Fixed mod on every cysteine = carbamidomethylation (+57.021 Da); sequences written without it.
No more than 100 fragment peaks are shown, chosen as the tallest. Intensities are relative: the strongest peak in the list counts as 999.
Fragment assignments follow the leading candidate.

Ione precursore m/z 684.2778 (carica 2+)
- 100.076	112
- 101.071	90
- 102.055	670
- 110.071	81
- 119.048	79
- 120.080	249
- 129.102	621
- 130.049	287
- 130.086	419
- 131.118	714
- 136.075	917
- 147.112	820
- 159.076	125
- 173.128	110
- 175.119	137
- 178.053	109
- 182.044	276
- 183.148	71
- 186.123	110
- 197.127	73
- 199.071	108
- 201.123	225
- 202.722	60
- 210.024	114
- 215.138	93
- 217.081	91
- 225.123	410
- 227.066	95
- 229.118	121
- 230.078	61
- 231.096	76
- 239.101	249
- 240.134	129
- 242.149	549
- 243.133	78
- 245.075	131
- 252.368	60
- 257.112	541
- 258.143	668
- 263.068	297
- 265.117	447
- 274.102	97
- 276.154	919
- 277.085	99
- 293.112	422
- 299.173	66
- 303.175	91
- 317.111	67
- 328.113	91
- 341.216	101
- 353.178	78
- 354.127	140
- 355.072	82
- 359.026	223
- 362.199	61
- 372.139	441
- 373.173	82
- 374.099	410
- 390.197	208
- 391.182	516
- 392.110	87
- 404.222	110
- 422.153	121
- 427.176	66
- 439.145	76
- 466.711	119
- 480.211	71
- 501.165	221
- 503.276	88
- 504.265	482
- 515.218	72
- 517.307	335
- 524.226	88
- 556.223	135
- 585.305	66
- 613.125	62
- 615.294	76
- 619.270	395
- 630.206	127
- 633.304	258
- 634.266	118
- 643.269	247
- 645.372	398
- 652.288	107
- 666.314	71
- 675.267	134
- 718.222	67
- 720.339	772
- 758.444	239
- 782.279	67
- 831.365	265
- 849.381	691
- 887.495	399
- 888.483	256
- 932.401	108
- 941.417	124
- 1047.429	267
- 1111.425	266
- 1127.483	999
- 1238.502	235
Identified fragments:
147.112	y1
276.154	y2
391.182	y3
504.265	y4
633.304	y5
720.339	y6
849.381	y7
556.223	y9(2+)
257.112	b2
372.139	b3
129.102	y1-H2O
130.086	y1-NH3
258.143	y2-H2O
373.173	y3-H2O
615.294	y5-H2O
831.365	y7-H2O
524.226	y9-CH4SO(2+)
239.101	b2-H2O
354.127	b3-H2O
501.165	b4-H2O
630.206	b5-H2O
100.076	a1
229.118	a2
675.267	p-H2O(2+)
374.099	int(EDM[Oxidation]-H2O)
392.110	int(EDM[Oxidation])
102.055	E immonium
Peptide call: [Formyl]-VEDM[Oxidation]ESELDEK
Match probability: 85%
Modified residues: formylation on the N-terminus and oxidation on M4; Explained intensity: 42%; Cleavages seen: 9 of 10; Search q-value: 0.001; Protein: Myosin-2 heavy chain (mhcA, P08799)

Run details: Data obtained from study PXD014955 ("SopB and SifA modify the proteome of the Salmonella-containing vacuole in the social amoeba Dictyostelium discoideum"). Species listed for the study: Dictyostelium discoideum and Salmonella enterica subsp. enterica serovar Typhimurium str. 14028S. Sample conditions: fraction: gel slice 2. Proteins were digested with trypsin. Spectra were recorded on Q Exactive using HCD fragmentation.